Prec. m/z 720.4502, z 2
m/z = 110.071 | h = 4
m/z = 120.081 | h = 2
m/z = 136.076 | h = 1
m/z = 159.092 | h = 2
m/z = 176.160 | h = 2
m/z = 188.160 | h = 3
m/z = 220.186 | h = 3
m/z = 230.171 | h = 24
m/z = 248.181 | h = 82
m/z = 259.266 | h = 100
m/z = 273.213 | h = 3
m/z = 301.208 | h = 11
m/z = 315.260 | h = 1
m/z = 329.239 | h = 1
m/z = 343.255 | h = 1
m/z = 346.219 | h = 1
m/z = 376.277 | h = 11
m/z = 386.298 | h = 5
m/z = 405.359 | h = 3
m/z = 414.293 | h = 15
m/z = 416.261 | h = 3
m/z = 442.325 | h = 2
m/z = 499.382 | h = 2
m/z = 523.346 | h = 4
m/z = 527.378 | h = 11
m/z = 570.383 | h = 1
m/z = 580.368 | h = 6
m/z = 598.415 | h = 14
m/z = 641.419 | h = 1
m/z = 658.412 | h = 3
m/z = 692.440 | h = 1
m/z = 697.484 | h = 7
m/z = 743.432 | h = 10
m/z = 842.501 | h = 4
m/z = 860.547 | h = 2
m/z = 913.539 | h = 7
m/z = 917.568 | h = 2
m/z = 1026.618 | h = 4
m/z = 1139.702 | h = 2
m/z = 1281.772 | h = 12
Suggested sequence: [+229.1629]-ALIAVYGFK[+229.1629], probability 90%
Modified residues: a TMT 6/10/11-plex tag on the N-terminus and a TMT 6/10/11-plex tag on K9; Monoisotopic mass: 1438.8954 Da; Mass error: -6.6 ppm; Matched intensity: 39%; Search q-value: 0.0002; From protein: Beta-hexosaminidase (nagZ, P40406); Species: Bacillus subtilis; Order taken from the database: none
Peak identities: {"y1": 376.277, "y2": 523.346, "y3": 580.368, "y4": 743.432, "y5": 842.501, "y6": 913.539, "y7": 1026.618, "y8": 1139.702, "b1": 301.208, "b2": 414.293, "b3": 527.378, "b4": 598.415, "b5": 697.484, "b6": 860.547, "b7": 917.568, "a1": 273.213, "a2": 386.298, "a3": 499.382, "immonium F": 120.081, "immonium Y": 136.076, "cleaved tag": 230.171}

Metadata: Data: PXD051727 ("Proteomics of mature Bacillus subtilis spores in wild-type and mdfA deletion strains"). Sample from Bacillus subtilis PY79. Conditions of this sample: strain: PY79; material: mature spores; extract: high pH reversed-phase peptide fraction; fraction: 8. The proteins were cleaved with trypsin. Instrument for these spectra: Orbitrap Fusion.